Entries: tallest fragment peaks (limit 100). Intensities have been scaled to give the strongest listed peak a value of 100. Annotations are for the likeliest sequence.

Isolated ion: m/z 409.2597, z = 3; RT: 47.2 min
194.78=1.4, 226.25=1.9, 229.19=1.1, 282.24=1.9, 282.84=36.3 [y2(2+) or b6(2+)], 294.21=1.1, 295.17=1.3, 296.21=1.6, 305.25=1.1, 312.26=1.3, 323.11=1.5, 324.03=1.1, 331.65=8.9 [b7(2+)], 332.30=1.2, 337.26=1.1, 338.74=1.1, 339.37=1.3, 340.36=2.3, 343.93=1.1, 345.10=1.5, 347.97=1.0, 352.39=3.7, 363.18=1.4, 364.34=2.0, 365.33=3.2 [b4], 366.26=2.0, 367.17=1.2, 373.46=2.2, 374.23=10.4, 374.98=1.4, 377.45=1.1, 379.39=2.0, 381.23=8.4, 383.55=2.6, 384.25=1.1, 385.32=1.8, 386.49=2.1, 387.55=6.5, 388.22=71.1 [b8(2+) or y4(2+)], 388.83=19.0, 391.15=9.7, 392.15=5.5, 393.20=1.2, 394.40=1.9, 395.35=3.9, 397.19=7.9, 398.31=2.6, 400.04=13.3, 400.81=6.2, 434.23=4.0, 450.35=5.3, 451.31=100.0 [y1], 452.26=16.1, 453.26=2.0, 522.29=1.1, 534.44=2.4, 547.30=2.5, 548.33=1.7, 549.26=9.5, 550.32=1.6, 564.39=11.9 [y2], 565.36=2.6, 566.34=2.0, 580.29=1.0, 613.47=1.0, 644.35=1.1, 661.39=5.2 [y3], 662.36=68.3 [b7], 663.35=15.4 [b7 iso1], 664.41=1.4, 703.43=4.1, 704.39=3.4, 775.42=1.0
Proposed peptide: AVHGSLPIK(+304.21)
ID confidence: 80%
Not ruled out: something unlisted, 20%

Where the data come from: organism=Homo sapiens. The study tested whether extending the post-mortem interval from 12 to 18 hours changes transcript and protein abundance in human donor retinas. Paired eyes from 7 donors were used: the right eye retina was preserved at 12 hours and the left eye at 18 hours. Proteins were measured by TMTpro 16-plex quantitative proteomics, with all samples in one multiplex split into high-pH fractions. Sample details: material: retina (macular punch inferior to fovea); mixed in multiplex: post-mortem interval 12 h and 18 h, 7 donors; fraction: high pH fraction 22% acetonitrile. The digest was prepared with trypsin. The mass spectrometer used was Orbitrap Eclipse, with CID as the fragmentation method. Fragments were measured at unit resolution, so match them within 0.5 m/z.